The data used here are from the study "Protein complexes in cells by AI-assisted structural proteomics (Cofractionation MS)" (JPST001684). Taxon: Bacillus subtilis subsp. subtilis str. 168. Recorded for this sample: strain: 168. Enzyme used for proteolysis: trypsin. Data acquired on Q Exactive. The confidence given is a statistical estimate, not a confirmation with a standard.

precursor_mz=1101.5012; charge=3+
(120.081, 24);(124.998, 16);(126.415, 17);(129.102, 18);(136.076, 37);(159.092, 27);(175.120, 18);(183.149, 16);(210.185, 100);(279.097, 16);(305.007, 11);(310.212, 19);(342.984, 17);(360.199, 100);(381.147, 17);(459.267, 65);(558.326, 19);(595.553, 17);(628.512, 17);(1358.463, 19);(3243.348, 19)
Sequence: YDDNFPLVVWQTGSGTQSNMNM[Oxidation]NEVVANR
ID confidence: 30%
Competing matches: YDDNFPLVVWQTGSGTQSNM[Oxidation]NMNEVVANR [25%]
Interpreted peaks for the first candidate: y3 360.199; y4 459.267; imm(Y) 136.076; imm(W) 159.092; imm(F) 120.081; int PLV 310.212; y1 175.120; b2 279.097